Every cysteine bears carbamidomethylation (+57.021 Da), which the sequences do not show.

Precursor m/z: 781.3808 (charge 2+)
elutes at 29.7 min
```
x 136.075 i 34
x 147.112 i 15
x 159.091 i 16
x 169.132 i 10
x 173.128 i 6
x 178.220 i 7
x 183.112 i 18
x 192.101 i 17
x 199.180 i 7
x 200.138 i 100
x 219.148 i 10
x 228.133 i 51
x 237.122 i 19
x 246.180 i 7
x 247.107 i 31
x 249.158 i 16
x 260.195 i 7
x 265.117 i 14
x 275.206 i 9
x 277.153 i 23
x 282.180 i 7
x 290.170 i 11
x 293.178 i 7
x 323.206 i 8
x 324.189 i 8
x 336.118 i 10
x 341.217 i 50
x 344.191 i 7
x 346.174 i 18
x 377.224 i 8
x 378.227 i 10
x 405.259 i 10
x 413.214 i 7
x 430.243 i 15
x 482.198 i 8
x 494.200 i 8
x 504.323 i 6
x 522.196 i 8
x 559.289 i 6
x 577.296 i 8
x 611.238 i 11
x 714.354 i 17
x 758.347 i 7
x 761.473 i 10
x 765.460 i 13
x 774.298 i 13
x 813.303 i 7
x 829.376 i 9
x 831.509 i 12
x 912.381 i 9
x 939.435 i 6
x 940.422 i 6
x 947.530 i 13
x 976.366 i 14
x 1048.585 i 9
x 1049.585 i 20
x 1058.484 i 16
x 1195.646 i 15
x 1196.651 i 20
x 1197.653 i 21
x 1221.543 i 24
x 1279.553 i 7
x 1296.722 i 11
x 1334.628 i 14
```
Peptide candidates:
  NLLYTQDHEW[Oxidation]VK: 0.75
Peak annotations:
* 147.112 = y1 +K
* 246.180 = y2 +V
* 577.296 = y4 +EW[Oxidation]
* 714.354 = y5 +H
* 829.376 = y6 +D
* 1058.484 = y8 +TQ
* 1221.543 = y9 +Y
* 1334.628 = y10 +L
* 228.133 = b2 +NL
* 341.217 = b3 +L
* 430.243 = y3-H2O
* 559.289 = y4-H2O
* 939.435 = y7-H2O
* 323.206 = b3-H2O
* 324.189 = b3-NH3
* 200.138 = a2
* 237.122 = internal-YT-CO
* 247.107 = internal-YT-H2O
* 249.158 = internal-LY-CO
* 265.117 = internal-YT
* 277.153 = internal-LY
* 482.198 = internal-TQDH
* 136.075 = immonium Y
* 159.091 = immonium W

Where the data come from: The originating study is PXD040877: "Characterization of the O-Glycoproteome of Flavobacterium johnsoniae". The sample material stems from Flavobacterium johnsoniae UW101. Recorded for this sample: strain: UW101; material: soluble fraction; extract: SDS-PAGE gel bands, trypsin digest. The peptides result from digestion with trypsin. Instrument = Orbitrap Fusion Lumos.